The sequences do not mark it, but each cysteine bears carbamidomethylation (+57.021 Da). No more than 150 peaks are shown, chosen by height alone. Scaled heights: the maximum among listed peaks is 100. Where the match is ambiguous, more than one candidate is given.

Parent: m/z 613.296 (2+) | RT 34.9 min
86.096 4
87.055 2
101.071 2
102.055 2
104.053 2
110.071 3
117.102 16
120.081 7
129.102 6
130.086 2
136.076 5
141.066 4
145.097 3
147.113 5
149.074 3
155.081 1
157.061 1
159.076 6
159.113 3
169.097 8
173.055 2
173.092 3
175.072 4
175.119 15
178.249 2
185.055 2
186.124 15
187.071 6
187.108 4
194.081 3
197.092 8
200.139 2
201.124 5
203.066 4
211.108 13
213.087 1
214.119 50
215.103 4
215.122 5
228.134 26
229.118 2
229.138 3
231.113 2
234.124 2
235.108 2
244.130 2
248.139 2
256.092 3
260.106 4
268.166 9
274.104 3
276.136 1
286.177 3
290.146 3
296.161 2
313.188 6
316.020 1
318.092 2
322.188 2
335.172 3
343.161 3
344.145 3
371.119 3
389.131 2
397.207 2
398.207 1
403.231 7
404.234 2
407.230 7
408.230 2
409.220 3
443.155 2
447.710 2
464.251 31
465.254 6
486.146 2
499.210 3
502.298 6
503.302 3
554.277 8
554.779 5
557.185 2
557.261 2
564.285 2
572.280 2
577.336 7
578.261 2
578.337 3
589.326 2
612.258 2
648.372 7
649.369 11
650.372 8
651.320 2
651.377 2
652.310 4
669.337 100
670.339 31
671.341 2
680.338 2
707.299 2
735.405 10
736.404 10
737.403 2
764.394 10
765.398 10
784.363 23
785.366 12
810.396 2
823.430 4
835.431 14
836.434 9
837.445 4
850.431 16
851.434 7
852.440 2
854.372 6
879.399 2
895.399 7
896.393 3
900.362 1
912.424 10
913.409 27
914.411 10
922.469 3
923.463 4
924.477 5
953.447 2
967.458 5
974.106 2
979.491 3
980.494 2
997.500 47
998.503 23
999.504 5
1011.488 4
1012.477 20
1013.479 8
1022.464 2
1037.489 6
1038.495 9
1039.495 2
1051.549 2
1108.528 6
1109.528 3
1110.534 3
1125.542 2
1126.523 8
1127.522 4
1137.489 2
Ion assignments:
- 175.119: y1
- 322.188: y2
- 409.220: y3
- 572.280: y4
- 669.337: y5
- 335.172: y5(2+)
- 784.363: y6
- 913.409: y7
- 1012.477: y8
- 1126.523: y9
- 214.119: b2
- 313.188: b3
- 557.261: b5
- 554.277: y4-H2O
- 651.320: y5-H2O
- 652.310: y5-NH3
- 895.399: y7-H2O
- 197.092: b2-NH3
- 296.161: b3-NH3
- 186.124: a2
- 201.124: internal VQ[Deamidated]-CO
- 213.087: internal DP
- 229.118: internal VQ[Deamidated]
- 235.108: internal SF
- 343.161: internal NVQ[Deamidated]
- 344.145: internal VQ[Deamidated]D
- 87.055: Imm-N
- 120.081: Imm-F
- 136.076: Imm-Y
- 215.122: b2 M+1
- 670.339: y5 M+1
- 671.341: y5 M+2
- 785.366: y6 M+1
- 914.411: y7 M+1
- 1013.479: y8 M+1
- 1127.522: y9 M+1
Possible sequences: {"VNVQ[Deamidated]DPYSFR": "confident"}
Modified residues: deamidation on Q4
Chemical formula: C55H80N14O18
Theoretical neutral mass: 1224.5775 Da
Matched intensity: 41%
Cleavages seen: 9 of 9
Order not fixed by the main ion series: none

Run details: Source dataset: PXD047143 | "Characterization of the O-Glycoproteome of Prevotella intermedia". Sample organism: Prevotella intermedia ATCC 25611 = DSM 20706. Recorded for this sample: strain: ATCC 25611. The protease here was trypsin. Data acquired on Orbitrap Fusion Lumos.